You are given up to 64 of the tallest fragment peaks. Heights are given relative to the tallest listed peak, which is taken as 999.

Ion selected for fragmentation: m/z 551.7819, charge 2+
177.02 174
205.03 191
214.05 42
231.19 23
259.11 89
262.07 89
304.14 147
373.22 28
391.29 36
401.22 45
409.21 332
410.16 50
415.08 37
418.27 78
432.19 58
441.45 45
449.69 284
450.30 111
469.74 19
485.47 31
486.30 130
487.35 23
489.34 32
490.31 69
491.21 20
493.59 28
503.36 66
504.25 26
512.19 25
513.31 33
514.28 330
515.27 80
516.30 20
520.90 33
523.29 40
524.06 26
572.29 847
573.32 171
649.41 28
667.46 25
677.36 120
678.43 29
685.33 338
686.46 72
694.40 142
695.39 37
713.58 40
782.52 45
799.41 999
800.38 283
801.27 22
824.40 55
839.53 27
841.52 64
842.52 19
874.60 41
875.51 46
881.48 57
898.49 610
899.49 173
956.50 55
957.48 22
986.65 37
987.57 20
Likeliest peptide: GFVNLYFDK
Certainty: confident, 99%
PTMs: none | Calculated monoisotopic mass: 1101.5495 Da | Mass error: -0.2 ppm | Explained intensity: 81% | Bonds covered: 8 of 8 | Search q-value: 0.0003 | From protein: DUF1410 domain-containing protein (mhp447, Q600K8) | Protein positions: 2802-2810 | Organism: Mesomycoplasma hyopneumoniae | Measured neutral mass: 1101.549 Da | Order not shown by the fragments: none
Interpreted peaks: 177.02 a2 | 205.03 b2 | 262.07 y2 | 304.14 b3 | 401.22 b4-NH3 | 409.21 y3 | 410.16 y3 M+1 | 418.27 b4 | 449.69 y7++ | 503.36 a5 | 513.31 b5-H2O | 514.28 b5-NH3 or y8-H2O++ | 523.29 y8++ | 572.29 y4 | 573.32 y4 M+1 | 677.36 b6-NH3 | 678.43 b6-NH3 M+1 | 685.33 y5 | 686.46 y5 M+1 | 694.40 b6 | 695.39 b6 M+1 | 799.41 y6 | 800.38 y6 M+1 | 824.40 b7-NH3 | 841.52 b7 | 842.52 b7 M+1 | 881.48 y7-NH3 | 898.49 y7 | 899.49 y7 M+1 | 956.50 b8 | 957.48 b8 M+1

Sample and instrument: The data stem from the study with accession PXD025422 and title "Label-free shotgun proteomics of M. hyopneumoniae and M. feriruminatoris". Species listed for the study: Mesomycoplasma hyopneumoniae 232 and Mycoplasma feriruminatoris. Experimental condition: strain: 232; material: cells; medium: Hayflick medium without glucose with 0.5% sodium pyruvate; time: 48 h growth. Protein cleavage by trypsin. Peptides were fragmented with CID and the spectra were recorded on LTQ Orbitrap Velos. The fragment scans are low resolution (about ±0.5 m/z).